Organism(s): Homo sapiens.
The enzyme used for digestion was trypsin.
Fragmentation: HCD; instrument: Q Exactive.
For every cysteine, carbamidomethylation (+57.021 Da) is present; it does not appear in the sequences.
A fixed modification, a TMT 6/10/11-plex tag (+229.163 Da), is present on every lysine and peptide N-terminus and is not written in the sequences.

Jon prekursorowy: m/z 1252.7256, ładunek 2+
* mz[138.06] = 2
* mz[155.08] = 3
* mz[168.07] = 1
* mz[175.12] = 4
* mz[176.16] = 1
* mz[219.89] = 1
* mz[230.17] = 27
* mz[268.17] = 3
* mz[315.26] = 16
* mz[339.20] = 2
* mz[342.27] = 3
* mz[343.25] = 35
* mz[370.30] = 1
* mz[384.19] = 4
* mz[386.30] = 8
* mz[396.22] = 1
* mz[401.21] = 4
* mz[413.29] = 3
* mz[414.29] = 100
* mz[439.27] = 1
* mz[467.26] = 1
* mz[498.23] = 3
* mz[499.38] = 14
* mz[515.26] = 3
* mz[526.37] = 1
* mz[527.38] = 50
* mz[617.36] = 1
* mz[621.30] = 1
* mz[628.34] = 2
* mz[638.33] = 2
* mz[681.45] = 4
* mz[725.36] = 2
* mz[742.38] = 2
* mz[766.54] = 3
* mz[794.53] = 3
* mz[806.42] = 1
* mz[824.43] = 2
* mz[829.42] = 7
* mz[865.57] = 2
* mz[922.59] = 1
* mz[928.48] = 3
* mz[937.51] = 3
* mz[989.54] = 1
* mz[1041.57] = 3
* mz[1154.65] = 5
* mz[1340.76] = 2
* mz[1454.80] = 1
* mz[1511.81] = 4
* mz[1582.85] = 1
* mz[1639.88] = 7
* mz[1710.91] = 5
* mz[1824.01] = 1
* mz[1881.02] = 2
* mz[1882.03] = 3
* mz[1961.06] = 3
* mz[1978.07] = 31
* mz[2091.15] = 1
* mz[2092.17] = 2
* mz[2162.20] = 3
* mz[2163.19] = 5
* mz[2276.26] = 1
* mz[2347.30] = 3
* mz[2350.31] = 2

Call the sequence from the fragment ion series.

Converting the precursor at m/z 1252.7256 (2+) to neutral mass gives 2503.437 Da.

y ladder, read from the C-terminal end, beginning with water plus a proton (19.018):
y1 175.12: +156.10 = R
y3 401.21: +226.09 = a mass that would fit E + P
y4 515.26: +114.05 = N
y5 628.34: +113.08 = L/I
y6 742.38: +114.04 = N
y7 829.42: +87.04 = S
y8 928.48: +99.06 = V
y9 1041.57: +113.09 = L/I
y10 1154.65: +113.08 = L/I
y12 1340.76: +186.11 = a mass that would fit S + V
y13 1454.80: +114.04 = N
y14 1511.81: +57.01 = G
y15 1582.85: +71.04 = A
y16 1639.88: +57.03 = G
y17 1710.91: +71.03 = A
y18 1824.01: +113.10 = L/I
y19 1881.02: +57.01 = G
y20 1978.07: +97.05 = P
y21 2091.15: +113.08 = L/I
y22 2162.20: +71.05 = A
Whole peptide (MH+) minus the last y ion: 342.24 = L/I with the terminal +229.16

b ladder, starting at 1.007 for a proton, read from the N-terminus:
b1 343.25: +342.24 = L/I with the terminal +229.16
b2 414.29: +71.04 = A
b3 527.38: +113.09 = L/I
b5 681.45: +154.07 = a mass that would fit G + P
b6 794.53: +113.08 = L/I
b7 865.57: +71.04 = A
b8 922.59: +57.02 = G

The steps fix LALPGLAGAGN[gap 186.11]LLVSNLN[gap 226.09]R, where a mass stands for residues that they leave open. I and L are not distinguished.

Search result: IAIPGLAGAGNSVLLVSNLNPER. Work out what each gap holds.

186.11: SV, 186.100 by calculation
226.09: PE, 226.095 by calculation
Its calculated mass is 2503.433 Da, and the precursor gives 2503.437.

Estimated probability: 99%
Annotation: [(414.29, "b2+"), (527.38, "b3+"), (343.25, "b1+"), (1978.07, "y20+"), (230.17, "tag ion"), (315.26, "a1+"), (499.38, "a3+"), (386.30, "a2+"), (829.42, "y7+"), (1639.88, "y16+"), (1154.65, "y10+"), (1710.91, "y17+"), (2163.19, "y22+ iso1"), (401.21, "y3+"), (384.19, "y3-NH3+"), (1511.81, "y14+"), (681.45, "b5+"), (175.12, "y1+"), (498.23, "y4-NH3+"), (1961.06, "y20-NH3+"), (928.48, "y8+"), (1041.57, "y9+"), (268.17, "internal IPG"), (794.53, "b6+"), (2162.20, "y22+"), (766.54, "a6+"), (515.26, "y4+"), (1882.03, "y19+ iso1"), (155.08, "internal PG"), (725.36, "y6-NH3+"), (2092.17, "y21+ iso1"), (865.57, "b7+"), (1340.76, "y12+"), (1881.02, "y19+"), (742.38, "y6+"), (339.20, "internal AIPG"), (628.34, "y5+"), (1582.85, "y15+"), (1454.80, "y13+"), (2091.15, "y21+"), (922.59, "b8+"), (467.26, "internal PGLAGA"), (396.22, "internal PGLAG"), (1824.01, "y18+"), (989.54, "y20++")]